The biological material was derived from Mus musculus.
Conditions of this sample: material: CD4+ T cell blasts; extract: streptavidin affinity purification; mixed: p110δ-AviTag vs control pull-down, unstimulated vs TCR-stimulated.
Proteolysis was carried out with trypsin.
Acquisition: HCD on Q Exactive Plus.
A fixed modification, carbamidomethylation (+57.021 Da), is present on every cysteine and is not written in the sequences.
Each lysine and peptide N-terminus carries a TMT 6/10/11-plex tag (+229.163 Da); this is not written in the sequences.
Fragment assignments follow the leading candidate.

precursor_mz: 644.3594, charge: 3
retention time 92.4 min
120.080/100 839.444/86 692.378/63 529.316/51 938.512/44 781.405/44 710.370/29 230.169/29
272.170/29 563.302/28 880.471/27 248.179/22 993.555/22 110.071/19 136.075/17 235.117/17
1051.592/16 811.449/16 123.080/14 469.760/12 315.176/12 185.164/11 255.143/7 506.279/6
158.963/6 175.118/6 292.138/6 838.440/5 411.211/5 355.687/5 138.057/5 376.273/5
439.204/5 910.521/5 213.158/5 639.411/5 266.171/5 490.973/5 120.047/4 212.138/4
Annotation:
- 175.118: y1 +R
- 272.170: y2 +P
- 506.279: y4 +PH
- 563.302: y5 +G
- 710.370: y6 +F
- 355.687: y6^2+
- 781.405: y7 +A
- 880.471: y8 +V
- 993.555: y9 +L
- 529.316: b3 +LAD
- 692.378: b4 +Y
- 839.444: b5 +F
- 938.512: b6 +V
- 1051.592: b7 +L
- 255.143: y2-NH3
- 811.449: a5
- 910.521: a6
- 185.164: internal VL-CO
- 213.158: internal VL
- 235.117: internal PH
- 292.138: internal GPH
- 439.204: internal FGPH
- 110.071: immonium H
- 120.080: immonium F
- 136.075: immonium Y
- 230.169: tag ion
Sequences that fit:
- LADYFVLVAFGPHPR - almost certain
Mods: only the fixed ones; Chemical formula: C91[13C]4H140N21[15N]O21; Calculated monoisotopic mass: 1930.0668 Da; Error: -5.4 ppm; Matched intensity: 86%; Bond coverage: 11 of 14; Protein: Myotubularin-related protein 5 (Sbf1, Q6ZPE2); Location: 4-18; Protein's organism: Mus musculus; Stretches of unproven order: L1-D3, P12-H13